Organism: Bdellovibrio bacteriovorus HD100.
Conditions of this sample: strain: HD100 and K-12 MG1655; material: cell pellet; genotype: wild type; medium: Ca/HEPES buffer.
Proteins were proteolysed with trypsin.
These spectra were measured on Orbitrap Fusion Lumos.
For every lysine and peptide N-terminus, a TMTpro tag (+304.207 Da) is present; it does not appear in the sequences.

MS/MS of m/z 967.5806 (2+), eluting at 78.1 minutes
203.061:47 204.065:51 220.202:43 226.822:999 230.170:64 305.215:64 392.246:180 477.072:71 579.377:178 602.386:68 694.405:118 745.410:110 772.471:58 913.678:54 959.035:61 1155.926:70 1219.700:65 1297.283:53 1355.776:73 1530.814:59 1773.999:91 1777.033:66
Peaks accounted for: 579.377: y2 | 694.405: y3 | 1219.700: y8 | 392.246: b1 | 602.386: b3 | 1355.776: b10 | 305.215: cleaved tag
Suggested sequence: SPLLGQNLLDQK
ID confidence: 90%
Modified residues: only the fixed ones | Molecular formula: C74[13C]14H150N18[15N]4O25 | Precursor mass error: -1.4 ppm | Protein match: Putative lipoprotein (Bd0296, Q6MR05) | Location: 447-458 | Observed mass: 1933.147 Da